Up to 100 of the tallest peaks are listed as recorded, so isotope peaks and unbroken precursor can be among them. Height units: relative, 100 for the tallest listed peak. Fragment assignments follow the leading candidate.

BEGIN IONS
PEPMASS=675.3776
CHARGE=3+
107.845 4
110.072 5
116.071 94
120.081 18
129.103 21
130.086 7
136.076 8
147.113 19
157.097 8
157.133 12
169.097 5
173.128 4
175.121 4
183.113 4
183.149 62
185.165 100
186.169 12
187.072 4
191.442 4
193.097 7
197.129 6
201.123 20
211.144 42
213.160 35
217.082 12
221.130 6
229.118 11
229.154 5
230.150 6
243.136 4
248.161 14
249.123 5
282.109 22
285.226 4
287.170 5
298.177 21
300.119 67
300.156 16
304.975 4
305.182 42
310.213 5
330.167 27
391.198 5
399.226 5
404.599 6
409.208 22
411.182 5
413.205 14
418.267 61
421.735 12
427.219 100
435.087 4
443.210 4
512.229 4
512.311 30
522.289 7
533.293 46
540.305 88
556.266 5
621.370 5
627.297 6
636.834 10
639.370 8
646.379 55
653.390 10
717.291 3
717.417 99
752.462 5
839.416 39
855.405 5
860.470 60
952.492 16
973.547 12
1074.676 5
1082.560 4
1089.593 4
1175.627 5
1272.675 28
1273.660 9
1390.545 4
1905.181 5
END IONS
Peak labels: 147.11 is y1 +K; 248.16 is y2 +T; 305.18 is y3 +G; 418.27 is y4 +I; 533.29 is y5 +D; 646.38 is y6 +I; 717.42 is y7 +A; 860.47 is y8 +E(+14.02); 973.55 is y9 +L; 1175.63 is y11 +SD; 1272.68 is y12 +P; 636.83 is y12 2+; 213.16 is b2 +IV; 310.21 is b3 +P; 639.37 is b6 +ISE; 752.46 is b7 +I; 129.10 is y1-H2O; 130.09 is y1-NH3; 230.15 is y2-H2O; 116.07 is y2-NH3 2+; 287.17 is y3-H2O; 201.12 is y4-NH3 2+; 421.74 is y8-H2O 2+; 621.37 is b6-H2O; 185.17 is a2; 183.15 is int(PI-CO); 197.13 is int(VP); 211.14 is int(PI); 217.08 is int(SE); 229.12 is int(DL); 243.14 is int(EI); 282.11 is int(PSD-H2O); 298.18 is int(PIS); 300.12 is int(PSD); 300.16 is int(AID); 330.17 is int(ISE); 399.23 is int(IDIG); 413.21 is int(IPSD); 427.22 is int(PISE); 540.31 is int(PISEI); 627.30 is int(PSDLE(+14.02)A); 186.17 is a2 M+1
Leading candidate: IVPISEIPSDLE(+14.02)AIDIGTK (90%)
Chemical formula: C91H154N20O31 | Calculated monoisotopic mass: 2023.1089 Da | Precursor error: +1.0 ppm | Intensity explained: 81% | Bond coverage: 14 of 18 | From protein: Phosphoglycerate kinase (pgk, P40924) | Location: 280-298 | Organism: Bacillus subtilis | Measured neutral mass: 2023.111 Da | Order taken from the database: I1-V2, I4-E6, S9-D10

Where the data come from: Biological source: Bacillus subtilis subsp. subtilis str. 168. enzyme=trypsin. Run on Q Exactive.